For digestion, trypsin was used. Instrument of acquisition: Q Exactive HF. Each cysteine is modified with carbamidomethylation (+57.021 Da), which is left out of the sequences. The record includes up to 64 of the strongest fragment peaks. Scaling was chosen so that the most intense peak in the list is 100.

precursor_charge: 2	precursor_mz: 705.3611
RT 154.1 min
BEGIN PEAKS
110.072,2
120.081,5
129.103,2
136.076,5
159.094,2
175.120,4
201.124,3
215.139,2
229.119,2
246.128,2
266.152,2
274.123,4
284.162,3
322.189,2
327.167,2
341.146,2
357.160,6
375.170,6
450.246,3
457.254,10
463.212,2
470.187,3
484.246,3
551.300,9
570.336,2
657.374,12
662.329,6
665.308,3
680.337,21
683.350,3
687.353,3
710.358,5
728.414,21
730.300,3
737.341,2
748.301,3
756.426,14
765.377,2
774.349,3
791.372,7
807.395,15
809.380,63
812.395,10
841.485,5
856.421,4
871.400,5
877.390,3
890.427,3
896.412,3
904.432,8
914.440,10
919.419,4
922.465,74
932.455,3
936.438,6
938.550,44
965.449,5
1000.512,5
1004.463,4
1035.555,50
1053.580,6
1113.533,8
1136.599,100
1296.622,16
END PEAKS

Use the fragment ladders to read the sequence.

Neutral mass 1408.708 Da (precursor m/z 705.3611, 2+).

Beginning at water plus a proton (19.018), read the y ions from the C-terminus:
y1 175.120: +156.102 = R
y(n) 450.246: +275.126 = tentatively F + Q, or K + M(+15.99), order unknown
y(n) 551.300: +101.054 = T
y(n) 680.337: +129.037 = E
y(n) 809.380: +129.043 = E
y(n) 922.465: +113.085 = L/I
y(n) 1035.555: +113.090 = L/I
y(n) 1136.599: +101.044 = T
y(n) 1296.622: +160.023 = C(+57.02)
Intact peptide (MH+) less the final y ion: 113.09 = L/I

b ions in order from the N-terminus, measured from a proton (1.007):
b2 274.123: +273.116 = tentatively C(+57.02) + L/I, or S + W, order unknown
b3 375.170: +101.047 = T

Putting the steps together: LCTLLEET[275.126 Da]R. This is not a full sequence. Mass does not tell L from I, so L stands for either.

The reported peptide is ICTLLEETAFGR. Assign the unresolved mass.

275.126: AFG, 275.127 by calculation
Whole peptide: calculated 1408.702 Da, measured 1408.708.

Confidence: confident
Fragment assignments: imm. F (120.08), y1 (175.12), internal TL (215.14), a2 (246.13), b2 (274.12), b3-H2O (357.16), b3 (375.17), y4 (450.25), y5 (551.30), y6-H2O (662.33), y6 (680.34), y7-H2O (791.37), y7 (809.38), y8 (922.47), y9 (1035.56), y10 (1136.60), y11 (1296.62)